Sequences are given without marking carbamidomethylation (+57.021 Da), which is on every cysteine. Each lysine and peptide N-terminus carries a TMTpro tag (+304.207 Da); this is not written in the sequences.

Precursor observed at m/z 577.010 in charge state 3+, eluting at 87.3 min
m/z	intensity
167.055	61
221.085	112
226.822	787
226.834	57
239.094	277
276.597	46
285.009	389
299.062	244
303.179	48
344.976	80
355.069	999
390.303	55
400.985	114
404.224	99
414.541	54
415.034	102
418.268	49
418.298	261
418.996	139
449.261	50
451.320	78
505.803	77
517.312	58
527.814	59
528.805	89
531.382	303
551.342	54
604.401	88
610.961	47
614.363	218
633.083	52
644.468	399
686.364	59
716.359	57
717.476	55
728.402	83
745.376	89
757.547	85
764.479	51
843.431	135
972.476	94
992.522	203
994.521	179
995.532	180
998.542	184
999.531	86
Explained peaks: 644.47 -> b3 | 531.38 -> b2 | 418.30 -> b1 | 614.36 -> y5 | 843.43 -> y7 | 404.22 -> y3 | 972.48 -> y8 | 757.55 -> b4 | 728.40 -> y6 | 517.31 -> y4 | 390.30 -> a1 | 303.18 -> y2
Hits: {"LLLIEDNPLTQR": "99%"}
Modifications: only the fixed ones | Elemental formula: C71[13C]7H134N18[15N]2O23 | Explained intensity: 26% | Cleavages seen: 10 of 11 | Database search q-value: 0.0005

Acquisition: Proteins were cut into peptides with trypsin. The spectra were recorded on Orbitrap Fusion Lumos.